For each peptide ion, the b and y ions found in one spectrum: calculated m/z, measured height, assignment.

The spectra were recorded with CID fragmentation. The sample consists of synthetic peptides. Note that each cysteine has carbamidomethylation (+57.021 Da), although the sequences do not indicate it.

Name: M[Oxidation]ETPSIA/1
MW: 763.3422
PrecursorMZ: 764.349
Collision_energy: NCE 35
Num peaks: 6
277.085 7 b2
378.133 14 b3
387.224 70 y4
488.271 15 y5
562.218 9 b5
675.302 100 b6

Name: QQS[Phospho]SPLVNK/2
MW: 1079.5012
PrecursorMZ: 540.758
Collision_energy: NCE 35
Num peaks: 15
257.124 5 b2
261.156 83 y2
360.224 42 y3
412.699 8 y7++
424.123 10 b3
473.308 17 y4
476.729 4 y8++
511.155 4 b4
570.361 100 y5
657.393 18 y6
721.292 2 b6
820.360 8 b7
824.391 21 y7
934.403 4 b8
952.450 2 y8

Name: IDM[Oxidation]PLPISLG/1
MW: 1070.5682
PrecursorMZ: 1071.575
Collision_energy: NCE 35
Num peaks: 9
473.206 4 b4
486.292 33 y5
586.291 17 b5
683.343 4 b6
696.429 31 y7
796.427 57 b7
843.464 9 y8
883.459 19 b8
996.543 100 b9

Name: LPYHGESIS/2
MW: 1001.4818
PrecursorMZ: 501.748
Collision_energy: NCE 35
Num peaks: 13
211.144 1 b2
219.134 2 y2
392.685 12 b7++
435.209 100 y4
445.206 26 y8++
449.227 52 b8++
492.230 36 y5
511.266 2 b4
697.330 8 b6
784.362 29 b7
792.352 3 y7
889.405 3 y8
897.446 20 b8